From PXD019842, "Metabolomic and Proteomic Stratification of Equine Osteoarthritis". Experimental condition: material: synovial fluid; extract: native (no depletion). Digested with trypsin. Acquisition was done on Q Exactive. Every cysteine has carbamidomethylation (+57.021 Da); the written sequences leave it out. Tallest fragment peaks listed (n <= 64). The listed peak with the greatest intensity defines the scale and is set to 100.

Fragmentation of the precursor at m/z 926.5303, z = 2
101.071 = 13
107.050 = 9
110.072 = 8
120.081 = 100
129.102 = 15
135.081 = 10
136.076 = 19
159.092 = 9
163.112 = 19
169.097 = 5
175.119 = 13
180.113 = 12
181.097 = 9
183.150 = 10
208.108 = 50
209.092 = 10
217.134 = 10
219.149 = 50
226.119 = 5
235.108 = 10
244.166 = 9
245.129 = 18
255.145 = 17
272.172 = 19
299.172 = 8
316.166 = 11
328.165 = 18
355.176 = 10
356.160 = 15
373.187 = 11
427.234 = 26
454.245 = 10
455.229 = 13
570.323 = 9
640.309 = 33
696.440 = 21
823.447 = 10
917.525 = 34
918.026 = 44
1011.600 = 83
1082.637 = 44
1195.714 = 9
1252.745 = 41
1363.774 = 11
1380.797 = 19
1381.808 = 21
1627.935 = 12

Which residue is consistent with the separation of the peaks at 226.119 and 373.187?
The gap comes to 147.068. The residue that fits is phenylalanine (F), residue mass 147.068.

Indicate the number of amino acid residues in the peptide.
17 amino acid residues.

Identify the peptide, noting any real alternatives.
QPFVQGLAPFAPITLPR
Assignment confidence: secure, 99%
Could also be: none found

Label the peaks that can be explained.
101.071 is a1+; 120.081 is F immonium; 169.097 is internal AP; 175.119 is y1+; 208.108 is b2-H2O+; 209.092 is b2-NH3+; 217.134 is internal PF-CO; 226.119 is b2+; 245.129 is internal PF; 255.145 is y2-NH3+; 272.172 is y2+; 299.172 is internal QGL; 316.166 is internal APF; 355.176 is b3-H2O+; 356.160 is b3-NH3+; 373.187 is b3+; 454.245 is b4-H2O+; 455.229 is b4-NH3+; 640.309 is b6-NH3+; 696.440 is y6+; 823.447 is b8-H2O+; 917.525 is precursor-H2O++; 918.026 is precursor-H2O++ M+1; 1011.600 is y9+; 1082.637 is y10+; 1195.714 is y11+; 1252.745 is y12+; 1363.774 is y13-NH3+; 1380.797 is y13+; 1381.808 is y13+ M+1

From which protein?
Angiotensinogen (AGT, F6W4R2), residues 236 to 252.

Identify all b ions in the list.
b2 and b3.

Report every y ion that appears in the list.
y1, y2, y6, y9, y10, y11, y12 and y13.